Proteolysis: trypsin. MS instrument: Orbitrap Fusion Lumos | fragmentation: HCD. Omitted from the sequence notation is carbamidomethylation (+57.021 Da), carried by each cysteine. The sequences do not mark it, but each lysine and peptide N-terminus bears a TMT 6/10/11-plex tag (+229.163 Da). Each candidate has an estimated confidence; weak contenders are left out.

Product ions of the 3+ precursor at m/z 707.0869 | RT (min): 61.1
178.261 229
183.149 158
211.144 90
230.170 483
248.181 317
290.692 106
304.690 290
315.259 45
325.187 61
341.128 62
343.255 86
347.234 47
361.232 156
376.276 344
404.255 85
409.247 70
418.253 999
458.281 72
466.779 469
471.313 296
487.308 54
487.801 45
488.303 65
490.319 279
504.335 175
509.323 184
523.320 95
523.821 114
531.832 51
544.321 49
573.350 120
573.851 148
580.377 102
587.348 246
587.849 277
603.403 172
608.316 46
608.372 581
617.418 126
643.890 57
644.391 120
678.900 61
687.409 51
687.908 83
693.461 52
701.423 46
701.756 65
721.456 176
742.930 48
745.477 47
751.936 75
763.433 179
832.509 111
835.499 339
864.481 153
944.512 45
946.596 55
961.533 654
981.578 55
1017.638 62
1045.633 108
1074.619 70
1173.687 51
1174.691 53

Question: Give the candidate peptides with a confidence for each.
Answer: LQHINPLLPTCLNK
Confidence: almost certain, 99%
Other possibilities: none close

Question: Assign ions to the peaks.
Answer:
  376.276 y1
  490.319 y2
  603.403 y3
  763.433 y4
  864.481 y5
  961.533 y6
  1074.619 y7
  343.255 b1
  471.313 b2
  608.372 b3
  304.690 b3²⁺
  721.456 b4
  361.232 b4²⁺
  835.499 b5
  418.253 b5²⁺
  466.779 b6²⁺
  1045.633 b7
  523.320 b7²⁺
  944.512 y6-NH3
  409.247 b5-H2O²⁺
  315.259 a1
  580.377 a3
  693.461 a4
  1017.638 a7
  183.149 int PL-CO
  211.144 int PL
  325.187 int INP
  230.170 cleaved tag
  523.821 b7²⁺+i